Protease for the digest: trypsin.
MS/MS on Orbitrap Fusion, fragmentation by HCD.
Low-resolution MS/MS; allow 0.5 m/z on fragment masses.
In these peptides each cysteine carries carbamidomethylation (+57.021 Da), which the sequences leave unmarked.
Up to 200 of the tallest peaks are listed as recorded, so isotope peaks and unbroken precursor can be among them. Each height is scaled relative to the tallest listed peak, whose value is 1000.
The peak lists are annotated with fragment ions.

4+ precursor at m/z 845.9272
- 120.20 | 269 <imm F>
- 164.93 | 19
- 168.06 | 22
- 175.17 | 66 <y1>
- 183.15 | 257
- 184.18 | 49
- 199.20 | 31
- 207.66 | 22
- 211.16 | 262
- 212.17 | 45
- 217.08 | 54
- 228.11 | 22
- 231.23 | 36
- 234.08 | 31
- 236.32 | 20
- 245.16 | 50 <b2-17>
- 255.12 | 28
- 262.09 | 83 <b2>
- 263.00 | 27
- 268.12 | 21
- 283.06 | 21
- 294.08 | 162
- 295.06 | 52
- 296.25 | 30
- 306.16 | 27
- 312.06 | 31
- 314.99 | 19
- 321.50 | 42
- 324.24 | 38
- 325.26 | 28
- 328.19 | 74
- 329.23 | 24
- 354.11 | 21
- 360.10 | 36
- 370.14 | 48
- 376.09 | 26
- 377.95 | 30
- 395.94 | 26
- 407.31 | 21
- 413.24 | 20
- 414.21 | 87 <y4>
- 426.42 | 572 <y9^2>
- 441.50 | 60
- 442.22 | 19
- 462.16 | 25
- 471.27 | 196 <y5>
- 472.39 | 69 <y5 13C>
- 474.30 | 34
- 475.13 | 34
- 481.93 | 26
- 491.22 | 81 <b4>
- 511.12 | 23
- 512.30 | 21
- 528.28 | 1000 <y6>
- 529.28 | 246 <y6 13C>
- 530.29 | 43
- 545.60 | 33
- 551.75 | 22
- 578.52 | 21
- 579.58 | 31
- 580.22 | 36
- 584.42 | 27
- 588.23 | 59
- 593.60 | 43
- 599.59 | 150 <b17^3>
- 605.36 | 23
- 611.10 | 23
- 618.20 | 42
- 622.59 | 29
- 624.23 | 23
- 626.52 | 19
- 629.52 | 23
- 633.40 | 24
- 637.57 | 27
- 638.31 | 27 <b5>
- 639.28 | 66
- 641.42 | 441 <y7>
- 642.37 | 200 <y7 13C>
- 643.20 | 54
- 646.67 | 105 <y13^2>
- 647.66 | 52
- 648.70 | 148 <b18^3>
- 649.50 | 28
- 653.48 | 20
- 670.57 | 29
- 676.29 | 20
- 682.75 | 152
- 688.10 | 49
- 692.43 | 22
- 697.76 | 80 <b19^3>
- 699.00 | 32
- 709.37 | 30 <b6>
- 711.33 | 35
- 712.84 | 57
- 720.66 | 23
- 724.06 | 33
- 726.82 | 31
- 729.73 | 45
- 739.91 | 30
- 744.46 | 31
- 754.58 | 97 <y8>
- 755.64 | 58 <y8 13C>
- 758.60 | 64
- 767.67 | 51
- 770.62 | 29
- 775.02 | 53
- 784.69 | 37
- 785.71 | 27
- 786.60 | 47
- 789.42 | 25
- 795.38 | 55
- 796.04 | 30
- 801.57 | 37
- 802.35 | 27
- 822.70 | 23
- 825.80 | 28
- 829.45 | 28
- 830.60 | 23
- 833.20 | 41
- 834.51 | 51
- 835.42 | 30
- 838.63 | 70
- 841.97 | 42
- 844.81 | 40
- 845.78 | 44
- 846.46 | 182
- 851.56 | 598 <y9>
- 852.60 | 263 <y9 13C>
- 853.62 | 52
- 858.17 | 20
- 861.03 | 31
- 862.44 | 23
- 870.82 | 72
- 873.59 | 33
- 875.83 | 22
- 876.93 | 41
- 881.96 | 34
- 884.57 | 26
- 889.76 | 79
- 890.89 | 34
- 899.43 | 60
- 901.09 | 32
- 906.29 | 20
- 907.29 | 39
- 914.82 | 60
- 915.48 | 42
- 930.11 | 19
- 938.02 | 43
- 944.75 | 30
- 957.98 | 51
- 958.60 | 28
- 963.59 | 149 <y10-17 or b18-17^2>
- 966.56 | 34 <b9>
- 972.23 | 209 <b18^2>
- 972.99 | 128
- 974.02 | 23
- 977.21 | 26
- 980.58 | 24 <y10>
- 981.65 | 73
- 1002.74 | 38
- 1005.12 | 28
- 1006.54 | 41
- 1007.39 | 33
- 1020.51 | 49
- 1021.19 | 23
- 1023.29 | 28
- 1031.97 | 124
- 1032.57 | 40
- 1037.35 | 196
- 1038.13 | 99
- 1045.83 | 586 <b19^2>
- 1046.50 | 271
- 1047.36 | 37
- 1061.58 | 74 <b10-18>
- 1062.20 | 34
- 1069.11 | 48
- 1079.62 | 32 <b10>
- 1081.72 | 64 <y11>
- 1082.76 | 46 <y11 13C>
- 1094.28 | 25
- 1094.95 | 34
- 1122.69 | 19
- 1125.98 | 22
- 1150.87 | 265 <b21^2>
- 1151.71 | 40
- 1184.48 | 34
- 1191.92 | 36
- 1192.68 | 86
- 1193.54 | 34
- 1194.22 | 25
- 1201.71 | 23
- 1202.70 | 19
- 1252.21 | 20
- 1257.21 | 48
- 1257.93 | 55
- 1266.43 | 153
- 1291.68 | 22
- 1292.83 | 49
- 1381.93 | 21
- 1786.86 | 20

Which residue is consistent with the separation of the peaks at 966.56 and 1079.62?
Observed 113.06, residue mass 113.08, matched to leucine or isoleucine (L/I).

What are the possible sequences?
FNNDFAGSILAHGHGEQFFPITEPLIGGPAAR (99%)

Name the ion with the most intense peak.
The identity of the m/z 528.28 peak is y6: the last 6 residues (GGPAAR), charge 1+.

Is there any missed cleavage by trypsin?
Count: 0.

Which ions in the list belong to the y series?
y1, y4, y5, y6, y7, y8, y9, y10, y11 and y13.